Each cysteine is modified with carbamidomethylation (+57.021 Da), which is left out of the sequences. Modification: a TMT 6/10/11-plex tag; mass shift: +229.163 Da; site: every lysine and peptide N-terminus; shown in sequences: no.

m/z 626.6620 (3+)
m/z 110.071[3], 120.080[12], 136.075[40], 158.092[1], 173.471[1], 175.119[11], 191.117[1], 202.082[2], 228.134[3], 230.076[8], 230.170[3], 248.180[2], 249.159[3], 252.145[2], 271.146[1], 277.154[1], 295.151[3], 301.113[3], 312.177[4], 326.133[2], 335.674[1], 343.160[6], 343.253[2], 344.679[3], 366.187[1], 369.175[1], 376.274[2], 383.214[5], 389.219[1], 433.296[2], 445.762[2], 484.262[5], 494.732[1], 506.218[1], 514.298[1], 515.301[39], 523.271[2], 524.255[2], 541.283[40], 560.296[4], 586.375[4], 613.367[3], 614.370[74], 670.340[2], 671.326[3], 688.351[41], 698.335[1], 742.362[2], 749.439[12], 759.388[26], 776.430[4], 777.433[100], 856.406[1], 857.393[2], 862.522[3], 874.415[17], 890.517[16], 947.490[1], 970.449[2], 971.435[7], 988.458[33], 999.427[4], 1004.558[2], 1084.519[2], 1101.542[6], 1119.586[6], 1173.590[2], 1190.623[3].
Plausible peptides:
1) LGDVYINDAFGTAHR - almost certain, 99%
Calculated mass: 1876.9635 Da | Share of listed intensity explained: 94% | Neutral mass: 1876.964 Da | Stretches of unproven order: G2-D3
Annotation: [(110.071, "immonium H"), (120.080, "immonium F"), (136.075, "immonium Y"), (158.092, "y1-17"), (175.119, "y1"), (202.082, "internal-ND-28"), (228.134, "internal-IN"), (230.076, "internal-ND"), (230.170, "tag ion"), (249.159, "internal-YI-28"), (271.146, "y5^2"), (277.154, "internal-YI"), (295.151, "y2-17"), (301.113, "internal-NDA"), (312.177, "y2"), (335.674, "y6-18^2"), (343.160, "internal-IND"), (343.253, "b1"), (344.679, "y6^2"), (366.187, "y3-17"), (383.214, "y3"), (484.262, "y4"), (494.732, "y9^2"), (515.301, "b3"), (523.271, "y5-18"), (524.255, "y5-17"), (541.283, "y5"), (586.375, "a4"), (614.370, "b4"), (670.340, "y6-18"), (671.326, "y6-17"), (688.351, "y6"), (742.362, "y7-17"), (749.439, "a5"), (759.388, "y7"), (777.433, "b5"), (856.406, "y8-18"), (857.393, "y8-17"), (862.522, "a6"), (874.415, "y8"), (890.517, "b6"), (970.449, "y9-18"), (971.435, "y9-17"), (988.458, "y9"), (1004.558, "b7"), (1084.519, "y10-17"), (1101.542, "y10"), (1119.586, "b8"), (1173.590, "b9-17"), (1190.623, "b9")]

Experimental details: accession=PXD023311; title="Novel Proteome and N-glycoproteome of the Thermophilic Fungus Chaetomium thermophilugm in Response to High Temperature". Origin (species): Thermochaetoides thermophila. Sample details: strain: CGMCC 3.17990; material: mycelium; medium: CCM medium; time: 3 days growth; temperature: 30, 50 and 55 °C mixed in one TMT set; fraction: 6. The enzyme used for digestion was trypsin. Measured on Q Exactive Plus (HCD).